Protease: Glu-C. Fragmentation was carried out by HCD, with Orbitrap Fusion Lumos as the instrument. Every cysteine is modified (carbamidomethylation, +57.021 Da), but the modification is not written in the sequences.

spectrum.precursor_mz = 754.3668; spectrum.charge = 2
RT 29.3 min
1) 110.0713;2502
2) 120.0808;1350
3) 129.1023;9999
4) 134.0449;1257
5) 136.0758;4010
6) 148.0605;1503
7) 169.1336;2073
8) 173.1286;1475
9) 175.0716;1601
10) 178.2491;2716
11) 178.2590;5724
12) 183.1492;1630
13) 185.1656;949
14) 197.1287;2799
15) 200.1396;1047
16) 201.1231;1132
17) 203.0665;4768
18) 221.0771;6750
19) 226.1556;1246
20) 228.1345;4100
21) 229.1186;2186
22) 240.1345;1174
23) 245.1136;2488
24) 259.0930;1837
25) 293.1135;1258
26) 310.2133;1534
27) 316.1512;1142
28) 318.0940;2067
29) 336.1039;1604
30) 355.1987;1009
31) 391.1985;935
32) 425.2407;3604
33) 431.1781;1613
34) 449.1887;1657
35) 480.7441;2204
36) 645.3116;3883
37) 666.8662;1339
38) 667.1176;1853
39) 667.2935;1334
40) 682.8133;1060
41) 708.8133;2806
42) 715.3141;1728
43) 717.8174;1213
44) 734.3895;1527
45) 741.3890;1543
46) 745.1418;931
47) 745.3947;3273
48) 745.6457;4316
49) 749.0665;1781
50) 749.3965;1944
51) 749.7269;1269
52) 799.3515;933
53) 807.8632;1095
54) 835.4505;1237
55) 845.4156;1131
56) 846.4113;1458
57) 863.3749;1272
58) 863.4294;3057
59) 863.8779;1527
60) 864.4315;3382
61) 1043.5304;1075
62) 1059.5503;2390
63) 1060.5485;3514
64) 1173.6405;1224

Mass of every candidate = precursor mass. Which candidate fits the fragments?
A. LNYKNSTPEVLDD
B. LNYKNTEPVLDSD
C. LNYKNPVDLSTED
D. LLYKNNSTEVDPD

Answer: B, LNYKNTEPVLDSD. b and y ions matched: 3 for A, 11 for B, 3 for C and 1 for D.

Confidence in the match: very high, 99%
Peaks accounted for: 134.0449 [y(1)] | 136.0758 [Imm-Y] | 200.1396 [a(2)] | 203.0665 [y(2)-18] | 221.0771 [y(2)] | 228.1345 [b(2)] | 310.2133 [internal-PVL] | 316.1512 [internal-LDS] | 318.0940 [y(3)-18] | 336.1039 [y(3)] | 391.1985 [b(3)] | 425.2407 [internal-PVLD] | 431.1781 [y(4)-18] | 449.1887 [y(4)] | 480.7441 [b(8)(2+)] | 645.3116 [y(6)] | 734.3895 [b(6)] | 845.4156 [b(7)-18] | 863.4294 [b(7)] | 864.4315 [b(7) isotope] | 1059.5503 [b(9)]